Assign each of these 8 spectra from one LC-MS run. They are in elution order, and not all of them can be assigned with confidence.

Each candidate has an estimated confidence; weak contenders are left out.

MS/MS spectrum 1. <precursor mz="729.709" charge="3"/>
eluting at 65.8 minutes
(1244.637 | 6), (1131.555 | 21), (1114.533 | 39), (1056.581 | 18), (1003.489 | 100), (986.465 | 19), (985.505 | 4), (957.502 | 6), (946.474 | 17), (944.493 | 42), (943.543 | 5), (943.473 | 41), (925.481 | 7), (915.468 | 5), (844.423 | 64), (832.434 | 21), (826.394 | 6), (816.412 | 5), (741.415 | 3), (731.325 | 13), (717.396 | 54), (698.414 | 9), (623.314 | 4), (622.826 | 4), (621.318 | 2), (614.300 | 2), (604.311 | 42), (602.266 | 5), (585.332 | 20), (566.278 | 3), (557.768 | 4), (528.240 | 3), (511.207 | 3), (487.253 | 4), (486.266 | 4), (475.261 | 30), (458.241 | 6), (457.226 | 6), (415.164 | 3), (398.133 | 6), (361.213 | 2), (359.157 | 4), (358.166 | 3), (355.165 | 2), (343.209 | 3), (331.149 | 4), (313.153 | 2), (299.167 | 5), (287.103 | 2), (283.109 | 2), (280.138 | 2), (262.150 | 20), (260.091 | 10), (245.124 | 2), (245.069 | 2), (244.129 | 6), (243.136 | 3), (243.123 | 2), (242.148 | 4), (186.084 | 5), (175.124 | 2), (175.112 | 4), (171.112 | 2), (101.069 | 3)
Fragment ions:
175.12,y1 +R
262.15,y2 +S
361.21,y3 +V
475.26,y4 +N
604.31,y5 +E
717.40,y6 +L
832.43,y7 +D
946.47,y8 +N
1003.49,y9 +G
1131.56,y10 +Q
566.28,y10++
1244.64,y11 +L
622.83,y11++
260.09,b3 +SDG
359.16,b4 +V
487.25,b5 +K
244.13,b5++
602.27,b6 +D
731.33,b7 +E
844.42,b8 +L
943.47,b9 +V
1056.58,b10 +L
621.32,b12++ +QG
245.12,y2-NH3
343.21,y3-H2O
458.24,y4-NH3
986.47,y9-NH3
1114.53,y10-NH3
557.77,y10-NH3++
614.30,y11-NH3++
826.39,b8-H2O
925.48,b9-H2O
816.41,a8
243.14,internal EL
358.17,internal DEL
Ranked matches:
* SDGVKDELVLQGNDLENVSR	0.99
Cleavages seen: 17 of 19; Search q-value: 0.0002; Source protein: Large ribosomal subunit protein uL6 alpha-beta domain-containing protein (CHLRE_12g494050v5, A8JDP4); Organism: Chlamydomonas reinhardtii; Residues the ladder does not order: S1-G3

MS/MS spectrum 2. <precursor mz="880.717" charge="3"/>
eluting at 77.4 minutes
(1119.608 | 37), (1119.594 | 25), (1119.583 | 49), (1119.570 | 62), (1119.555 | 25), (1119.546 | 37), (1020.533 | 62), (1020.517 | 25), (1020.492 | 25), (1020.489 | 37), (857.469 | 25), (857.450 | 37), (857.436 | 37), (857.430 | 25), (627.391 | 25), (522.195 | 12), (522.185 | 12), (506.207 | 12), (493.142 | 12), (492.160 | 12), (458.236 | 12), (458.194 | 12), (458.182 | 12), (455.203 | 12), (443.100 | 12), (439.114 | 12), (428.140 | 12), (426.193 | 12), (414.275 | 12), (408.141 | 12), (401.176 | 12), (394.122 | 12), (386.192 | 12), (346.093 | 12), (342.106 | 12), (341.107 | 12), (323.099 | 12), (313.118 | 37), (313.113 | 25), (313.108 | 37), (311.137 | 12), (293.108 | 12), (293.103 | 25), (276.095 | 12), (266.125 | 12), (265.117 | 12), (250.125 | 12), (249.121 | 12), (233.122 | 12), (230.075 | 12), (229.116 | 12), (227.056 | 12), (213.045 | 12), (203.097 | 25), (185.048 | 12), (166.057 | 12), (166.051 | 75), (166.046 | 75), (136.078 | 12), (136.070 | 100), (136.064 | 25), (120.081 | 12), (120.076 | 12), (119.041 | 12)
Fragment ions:
166.05,y1 +M[Oxidation]
313.12,y2 +F
627.39,b7
857.44,b9 +DD
1020.49,b10 +Y
1119.57,b11 +V
249.12,y2-CH4SO
120.08,imm F
136.08,imm Y
Ranked matches:
* KGLSAGLDDYVYEDNLDNDDDFM[Oxidation]	0.90
Cleavages seen: 6 of 22; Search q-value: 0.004; Source protein: Uncharacterized protein (CHLRE_06g308850v5, A0A2K3DRI2); Organism: Chlamydomonas reinhardtii; Residues the ladder does not order: K1-L7, Y12-D21

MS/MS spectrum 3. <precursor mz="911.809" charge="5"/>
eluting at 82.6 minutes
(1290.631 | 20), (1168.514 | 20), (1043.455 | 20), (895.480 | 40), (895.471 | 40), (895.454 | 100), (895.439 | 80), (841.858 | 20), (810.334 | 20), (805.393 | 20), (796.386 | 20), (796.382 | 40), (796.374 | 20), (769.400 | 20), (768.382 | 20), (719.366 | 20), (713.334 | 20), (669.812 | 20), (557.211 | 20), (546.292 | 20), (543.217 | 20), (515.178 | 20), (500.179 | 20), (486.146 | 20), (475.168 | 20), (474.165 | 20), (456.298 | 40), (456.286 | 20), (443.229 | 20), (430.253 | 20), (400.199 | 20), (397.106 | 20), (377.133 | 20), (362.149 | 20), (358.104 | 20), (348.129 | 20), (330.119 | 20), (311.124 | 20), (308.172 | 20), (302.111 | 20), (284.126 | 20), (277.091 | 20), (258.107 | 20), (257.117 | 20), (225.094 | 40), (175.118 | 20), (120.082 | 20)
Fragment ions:
175.12,y1 +R
456.30,y4 +LAP
713.33,y12++
805.39,y14++ +AL
1043.46,y18++
225.09,b2 +SH
796.37,b7
895.44,b8 +V
841.86,b14++
796.39,y14-H2O++
768.38,a7
308.17,internal GLH
400.20,internal HYV
120.08,imm F
Ranked matches:
* SHTGLHYVPS[Phospho]FNDFVSSANDDVEAM[Oxidation]EALAQQQHDM[Oxidation]DLAPR	0.40
* SHTGLHYVPSFNDFVS[Phospho]SANDDVEAM[Oxidation]EALAQQQHDM[Oxidation]DLAPR	0.10
* SHTGLHYVPSFNDFVSS[Phospho]ANDDVEAM[Oxidation]EALAQQQHDM[Oxidation]DLAPR	0.10

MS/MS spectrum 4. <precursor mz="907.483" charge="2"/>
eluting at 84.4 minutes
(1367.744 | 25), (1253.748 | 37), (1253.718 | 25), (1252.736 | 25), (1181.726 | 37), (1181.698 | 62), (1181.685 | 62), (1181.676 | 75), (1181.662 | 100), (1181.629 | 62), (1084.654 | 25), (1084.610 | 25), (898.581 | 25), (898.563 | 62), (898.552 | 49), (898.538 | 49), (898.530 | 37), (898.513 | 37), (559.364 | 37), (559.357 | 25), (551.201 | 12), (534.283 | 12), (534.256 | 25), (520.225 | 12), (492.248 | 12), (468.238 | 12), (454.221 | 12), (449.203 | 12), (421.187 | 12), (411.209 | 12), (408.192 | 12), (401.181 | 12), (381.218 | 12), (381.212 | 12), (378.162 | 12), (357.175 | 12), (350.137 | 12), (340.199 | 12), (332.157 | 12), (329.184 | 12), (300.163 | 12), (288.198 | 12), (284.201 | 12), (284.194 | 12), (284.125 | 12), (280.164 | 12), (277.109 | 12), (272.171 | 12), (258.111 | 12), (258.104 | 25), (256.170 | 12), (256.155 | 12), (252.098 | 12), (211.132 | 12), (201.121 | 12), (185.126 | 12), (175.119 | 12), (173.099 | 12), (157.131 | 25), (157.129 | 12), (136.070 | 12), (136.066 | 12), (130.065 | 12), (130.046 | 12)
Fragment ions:
175.12,y1 +R
288.20,y2 +L
559.36,y5 +ALS
898.54,y8 +PLE
1084.61,y10 +GE
1181.66,y11 +P
1367.74,y13 +DA
185.13,b2 +AL
284.19,b3 +V
534.28,y10-NH3++
157.13,a2
284.13,internal DAP
350.14,internal YDA
449.20,internal VYDA
Ranked matches:
* ALVYDAPGEPLEALSLR	0.99
Cleavages seen: 9 of 16; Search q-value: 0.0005; Source protein: enoyl-[acyl-carrier-protein] reductase (CHLRE_01g035350v5, A0A2K3E708); Organism: Chlamydomonas reinhardtii; Residues the ladder does not order: A1-L2, D5-A6, G8-E9, P10-E12, A13-S15

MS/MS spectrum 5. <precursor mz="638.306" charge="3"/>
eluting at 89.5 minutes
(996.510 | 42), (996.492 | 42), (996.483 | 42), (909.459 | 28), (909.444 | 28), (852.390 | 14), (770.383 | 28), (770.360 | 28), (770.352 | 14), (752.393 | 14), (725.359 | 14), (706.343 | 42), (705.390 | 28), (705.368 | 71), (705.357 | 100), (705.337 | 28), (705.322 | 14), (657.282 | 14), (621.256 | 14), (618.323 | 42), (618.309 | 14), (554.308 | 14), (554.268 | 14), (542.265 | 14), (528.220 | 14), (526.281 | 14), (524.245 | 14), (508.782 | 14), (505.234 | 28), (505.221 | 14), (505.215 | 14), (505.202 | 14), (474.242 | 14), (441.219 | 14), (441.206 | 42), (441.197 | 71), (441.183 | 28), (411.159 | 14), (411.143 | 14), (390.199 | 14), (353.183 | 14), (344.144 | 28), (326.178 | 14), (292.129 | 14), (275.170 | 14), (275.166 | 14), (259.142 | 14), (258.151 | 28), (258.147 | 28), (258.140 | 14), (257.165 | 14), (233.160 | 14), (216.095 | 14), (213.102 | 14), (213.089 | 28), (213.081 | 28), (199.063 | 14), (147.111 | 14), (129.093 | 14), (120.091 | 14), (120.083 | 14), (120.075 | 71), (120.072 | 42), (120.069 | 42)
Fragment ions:
147.11,y1 +K
275.17,y2 +Q
390.20,y3 +D
505.22,y4 +D
618.31,y5 +L
705.34,y6 +S
909.44,y8 +GF
996.48,y9 +S
657.28,b6
770.36,b7 +I
258.15,y2-NH3
411.16,b4-H2O
524.25,b5-H2O
120.08,imm F
Ranked matches:
* ESPDLDIFSGFSLDDQK	0.99
Cleavages seen: 10 of 16; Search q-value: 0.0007; Source protein: Phosphodiesterase (CHLRE_13g603000v5, A0A2K3D180); Organism: Chlamydomonas reinhardtii; Residues the ladder does not order: E1-D6, G10-F11

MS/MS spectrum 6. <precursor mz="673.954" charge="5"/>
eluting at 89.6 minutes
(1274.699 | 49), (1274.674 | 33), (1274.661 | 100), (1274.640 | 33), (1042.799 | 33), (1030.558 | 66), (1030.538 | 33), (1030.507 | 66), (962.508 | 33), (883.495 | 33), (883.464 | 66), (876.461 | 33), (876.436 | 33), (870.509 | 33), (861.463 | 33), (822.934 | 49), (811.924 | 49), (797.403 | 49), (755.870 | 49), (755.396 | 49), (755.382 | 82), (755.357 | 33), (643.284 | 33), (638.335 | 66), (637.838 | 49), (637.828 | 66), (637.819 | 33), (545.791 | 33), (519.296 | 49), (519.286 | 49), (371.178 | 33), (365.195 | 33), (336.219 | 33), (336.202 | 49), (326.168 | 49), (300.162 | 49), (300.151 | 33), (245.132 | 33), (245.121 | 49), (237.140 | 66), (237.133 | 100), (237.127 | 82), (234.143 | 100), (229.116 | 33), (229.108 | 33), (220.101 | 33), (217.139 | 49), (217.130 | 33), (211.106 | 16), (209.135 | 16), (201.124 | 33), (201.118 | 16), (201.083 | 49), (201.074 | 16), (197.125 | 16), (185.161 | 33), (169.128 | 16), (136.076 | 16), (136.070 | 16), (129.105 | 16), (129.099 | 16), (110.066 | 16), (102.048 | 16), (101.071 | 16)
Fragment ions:
234.14,y2 +SK
519.29,y5 +IGD
883.46,y9
1030.54,y10 +F
1274.66,y12 +PF
637.83,y12++
822.93,y16++
237.13,b2 +VH
336.20,b3 +V
545.79,b10++
755.38,b13++ +YQQ
811.92,b14++ +L
861.46,b15++ +V
110.07,b2-H2O++
365.20,internal GGHI
101.07,imm Q
136.08,imm Y
638.34,y12++ isotope
Ranked matches:
* VHVEDGKPVEYQQLVAEVAPFFGGHIIGDSK	0.90
Cleavages seen: 11 of 30; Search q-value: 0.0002; Source protein: Lipoyl-binding domain-containing protein (CHLRE_01g037850v5, A0A2K3E776); Organism: Chlamydomonas reinhardtii; Residues the ladder does not order: V1-H2, E4-E10, Y11-Q13, A16-A19, P20-F21, G23-I26, I27-D29, S30-K31

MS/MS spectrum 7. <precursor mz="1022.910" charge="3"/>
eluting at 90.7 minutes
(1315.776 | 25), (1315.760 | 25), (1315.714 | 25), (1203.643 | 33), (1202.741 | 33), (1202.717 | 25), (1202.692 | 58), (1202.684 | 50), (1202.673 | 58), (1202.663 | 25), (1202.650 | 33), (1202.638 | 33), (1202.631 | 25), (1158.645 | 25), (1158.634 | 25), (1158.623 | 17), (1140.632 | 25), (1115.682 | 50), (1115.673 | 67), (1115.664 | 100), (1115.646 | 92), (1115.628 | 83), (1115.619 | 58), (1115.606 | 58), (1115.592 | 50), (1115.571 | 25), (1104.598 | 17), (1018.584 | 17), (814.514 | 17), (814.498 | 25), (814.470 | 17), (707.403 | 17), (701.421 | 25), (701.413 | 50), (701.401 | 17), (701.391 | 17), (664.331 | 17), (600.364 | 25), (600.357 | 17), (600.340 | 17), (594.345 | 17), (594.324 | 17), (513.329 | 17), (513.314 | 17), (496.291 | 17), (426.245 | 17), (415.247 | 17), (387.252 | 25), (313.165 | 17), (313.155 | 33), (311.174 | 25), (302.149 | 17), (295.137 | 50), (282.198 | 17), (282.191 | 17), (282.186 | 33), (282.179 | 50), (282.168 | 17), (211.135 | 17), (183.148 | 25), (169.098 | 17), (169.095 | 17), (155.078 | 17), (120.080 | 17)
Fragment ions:
513.31,y5
701.39,y7 +TS
814.47,y8 +L
1018.58,y10 +GF
1115.62,y11 +P
1202.65,y12 +S
1315.71,y13 +I
600.34,b7
1158.62,b13
496.29,y5-NH3
1104.60,y23-H2O++
120.08,imm F
Ranked matches:
* LVAGTGTSGPAFVPAGSPIAISPGFLTSPAVAR	0.90
Cleavages seen: 9 of 32; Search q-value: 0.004; Residues the ladder does not order: L1-T7, S8-V13, P14-A20, G24-F25, T27-S28, P29-R33

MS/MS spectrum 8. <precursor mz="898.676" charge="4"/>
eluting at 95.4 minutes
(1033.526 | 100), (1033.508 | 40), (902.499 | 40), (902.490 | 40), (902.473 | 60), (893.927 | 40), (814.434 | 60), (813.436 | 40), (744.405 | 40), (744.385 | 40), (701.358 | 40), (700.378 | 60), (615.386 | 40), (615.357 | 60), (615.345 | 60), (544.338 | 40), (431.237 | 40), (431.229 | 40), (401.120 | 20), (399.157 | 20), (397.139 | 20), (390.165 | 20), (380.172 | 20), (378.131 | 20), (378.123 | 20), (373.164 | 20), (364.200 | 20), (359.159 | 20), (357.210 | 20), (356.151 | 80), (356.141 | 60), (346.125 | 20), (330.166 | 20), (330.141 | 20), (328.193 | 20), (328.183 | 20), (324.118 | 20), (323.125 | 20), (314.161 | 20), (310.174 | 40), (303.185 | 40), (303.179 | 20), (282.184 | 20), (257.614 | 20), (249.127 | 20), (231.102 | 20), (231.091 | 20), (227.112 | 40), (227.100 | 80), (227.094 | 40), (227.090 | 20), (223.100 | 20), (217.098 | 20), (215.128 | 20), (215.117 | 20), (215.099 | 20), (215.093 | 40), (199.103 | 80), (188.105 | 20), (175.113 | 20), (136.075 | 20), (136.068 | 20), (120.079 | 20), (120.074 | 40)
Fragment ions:
303.18,y2 +QR
431.24,y3 +Q
615.36,y5 +AI
744.41,y6 +E
902.47,y8 +SA
1033.51,y9 +M
215.10,b2 +[Acetyl]-AT
328.18,b3 +I
813.44,b7
310.17,b3-H2O
120.08,imm F
136.08,imm Y
Ranked matches:
* [Acetyl]-ATIDKEIFDDSTEDALPEEFSYMSAEAIQQR	0.90
Cleavages seen: 9 of 30; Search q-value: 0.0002; Source protein: AAA+ ATPase domain-containing protein (CHLRE_10g439150v5, A8IIP7); Organism: Chlamydomonas reinhardtii; Residues the ladder does not order: A1-T2, D4-I7, F8-Y22, S24-A25, A27-I28, Q30-R31

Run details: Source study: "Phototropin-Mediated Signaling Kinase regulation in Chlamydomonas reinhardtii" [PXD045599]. The sample was obtained from Chlamydomonas reinhardtii. The enzyme used for digestion was trypsin. The instrument was TripleTOF 5600.